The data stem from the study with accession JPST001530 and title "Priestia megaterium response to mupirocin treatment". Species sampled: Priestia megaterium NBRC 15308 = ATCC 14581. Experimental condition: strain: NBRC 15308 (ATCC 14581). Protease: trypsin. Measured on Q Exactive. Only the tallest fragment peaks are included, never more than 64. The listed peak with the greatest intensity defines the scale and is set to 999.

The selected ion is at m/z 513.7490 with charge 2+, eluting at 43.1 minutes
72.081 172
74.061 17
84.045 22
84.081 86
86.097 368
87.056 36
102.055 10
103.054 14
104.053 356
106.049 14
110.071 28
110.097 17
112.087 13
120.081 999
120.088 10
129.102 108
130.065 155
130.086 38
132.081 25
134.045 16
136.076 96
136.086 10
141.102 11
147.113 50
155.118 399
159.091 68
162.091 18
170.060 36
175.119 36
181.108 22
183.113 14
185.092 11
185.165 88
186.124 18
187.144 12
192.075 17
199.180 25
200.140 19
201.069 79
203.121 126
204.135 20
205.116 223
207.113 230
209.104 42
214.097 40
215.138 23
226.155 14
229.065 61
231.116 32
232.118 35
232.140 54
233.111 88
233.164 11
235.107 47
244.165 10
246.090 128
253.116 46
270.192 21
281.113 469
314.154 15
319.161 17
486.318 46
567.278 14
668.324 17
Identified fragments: 147.113 y(1) | 204.135 y(2) | 319.161 y(3) | 567.278 y(5) | 668.324 y(6) | 246.090 b(2) | 129.102 y(1)-18 | 130.086 y(1)-17 | 186.124 y(2)-18 | 229.065 b(2)-17 | 74.061 imm. T | 84.081 imm. K-17 | 86.097 imm. L/I | 87.056 imm. N | 104.053 imm. M | 120.081 imm. F
Hits:
  MNITTFDGK	99%
PTMs: none; Monoisotopic mass: 1025.4852 Da; Error: -1.7 ppm; Explained intensity: 43%; Bond coverage: 6 of 8; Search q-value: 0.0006; Protein: Tannase and feruloyl esterase family protein (BG04_4406, A0A0B6AWL1); Organism: Priestia megaterium